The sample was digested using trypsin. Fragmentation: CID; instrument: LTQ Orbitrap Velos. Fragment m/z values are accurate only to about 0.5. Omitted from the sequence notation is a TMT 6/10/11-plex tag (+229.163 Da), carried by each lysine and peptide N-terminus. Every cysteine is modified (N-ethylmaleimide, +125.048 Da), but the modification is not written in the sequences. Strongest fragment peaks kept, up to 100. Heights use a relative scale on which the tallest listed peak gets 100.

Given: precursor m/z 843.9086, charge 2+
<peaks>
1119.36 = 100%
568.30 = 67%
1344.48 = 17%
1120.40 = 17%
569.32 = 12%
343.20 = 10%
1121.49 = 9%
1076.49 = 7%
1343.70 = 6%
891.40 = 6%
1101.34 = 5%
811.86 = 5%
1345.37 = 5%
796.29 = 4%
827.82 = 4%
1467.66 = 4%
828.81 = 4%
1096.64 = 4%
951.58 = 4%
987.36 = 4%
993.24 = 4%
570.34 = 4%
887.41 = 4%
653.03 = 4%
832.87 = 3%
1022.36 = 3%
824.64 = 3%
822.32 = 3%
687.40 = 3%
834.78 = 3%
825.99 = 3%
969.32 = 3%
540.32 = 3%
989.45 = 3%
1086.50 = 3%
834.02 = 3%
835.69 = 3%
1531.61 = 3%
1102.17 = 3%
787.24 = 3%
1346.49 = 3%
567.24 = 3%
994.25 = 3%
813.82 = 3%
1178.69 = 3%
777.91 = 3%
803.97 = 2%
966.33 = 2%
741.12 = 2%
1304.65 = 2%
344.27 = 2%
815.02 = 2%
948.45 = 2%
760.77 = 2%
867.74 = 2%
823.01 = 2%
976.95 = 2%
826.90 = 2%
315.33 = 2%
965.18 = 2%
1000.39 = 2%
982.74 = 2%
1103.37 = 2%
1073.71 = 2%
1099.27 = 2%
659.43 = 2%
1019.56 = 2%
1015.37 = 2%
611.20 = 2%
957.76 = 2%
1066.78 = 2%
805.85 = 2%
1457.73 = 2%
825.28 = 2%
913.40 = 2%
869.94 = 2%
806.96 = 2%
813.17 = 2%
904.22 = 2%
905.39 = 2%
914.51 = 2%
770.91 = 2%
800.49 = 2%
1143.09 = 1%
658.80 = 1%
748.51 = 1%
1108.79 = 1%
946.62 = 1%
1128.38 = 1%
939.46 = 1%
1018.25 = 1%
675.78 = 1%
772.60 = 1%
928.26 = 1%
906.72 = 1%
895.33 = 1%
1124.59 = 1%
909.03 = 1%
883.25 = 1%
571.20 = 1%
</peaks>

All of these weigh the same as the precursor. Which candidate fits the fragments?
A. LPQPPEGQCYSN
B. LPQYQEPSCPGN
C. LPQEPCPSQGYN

The answer is A. Matched b and y ions by option: 12 for A, 5 for B and 5 for C.

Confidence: secure
Ions assigned: b1 (343.20) | a3 (540.32) | b3 (568.30) | b3 isotope (569.32) | y6 (796.29) | b6 (891.40) | b7 (948.45) | y8 (1022.36) | b8 (1076.49) | y9-H2O (1101.34) | y9-H2O isotope (1102.17) | y9 (1119.36) | y9 isotope (1120.40) | b9 (1304.65) | y11 (1344.48) | y11 isotope (1345.37) | b10 (1467.66)